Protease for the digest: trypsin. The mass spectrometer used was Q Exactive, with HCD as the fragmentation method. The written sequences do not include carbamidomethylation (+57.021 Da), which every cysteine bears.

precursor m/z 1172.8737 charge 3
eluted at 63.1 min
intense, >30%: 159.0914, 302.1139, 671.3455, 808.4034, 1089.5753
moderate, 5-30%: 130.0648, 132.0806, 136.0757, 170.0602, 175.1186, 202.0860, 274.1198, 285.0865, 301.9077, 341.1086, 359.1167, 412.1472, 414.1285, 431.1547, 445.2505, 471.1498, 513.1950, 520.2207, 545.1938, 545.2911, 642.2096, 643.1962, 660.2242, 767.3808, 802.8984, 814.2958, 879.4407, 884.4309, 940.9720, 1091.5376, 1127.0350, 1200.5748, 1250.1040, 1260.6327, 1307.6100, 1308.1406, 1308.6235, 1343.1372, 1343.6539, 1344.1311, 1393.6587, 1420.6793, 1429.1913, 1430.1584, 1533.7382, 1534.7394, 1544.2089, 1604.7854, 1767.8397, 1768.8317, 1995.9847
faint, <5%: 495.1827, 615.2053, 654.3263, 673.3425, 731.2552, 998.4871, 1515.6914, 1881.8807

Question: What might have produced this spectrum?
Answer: WDEGGDATADVFAWDIYALCGNPIAHPEGVNR
Confidence in the match: confident, 99%

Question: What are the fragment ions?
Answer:
671.3455  y6
159.0914  imm. W
808.4034  y7
1089.5753  y10
302.1139  b2
879.4407  y8
1420.6793  y13
445.2505  y4
1091.5376  y19++
1260.6327  y12
1200.5748  y21++
1534.7394  y29-H2O++
1604.7854  y15
660.2242  b6
940.9720  y17++
1250.1040  y22++
1307.6100  y23++
1768.8317  y16 M+1
1127.0350  y20++
545.2911  y10++
520.2207  internal FAWD
1533.7382  y14
136.0757  imm. Y
359.1167  internal DEGG
1767.8397  y16
1393.6587  y25++
431.1547  b3
802.8984  y15++
642.2096  b6-H2O
175.1186  y1
1429.1913  y26++
884.4309  y16++
545.1938  b5
1995.9847  y18
767.3808  y14++
1343.1372  y24++
274.1198  a2
814.2958  b8-H2O
731.2552  b7
654.3263  y6-NH3
998.4871  y18++

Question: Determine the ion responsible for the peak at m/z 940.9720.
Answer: Peak m/z 940.9720 -> y17++: the last 17 residues (IYALCGNPIAHPEGVNR), charge 2+.

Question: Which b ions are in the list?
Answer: b2, b3, b5, b6 and b7.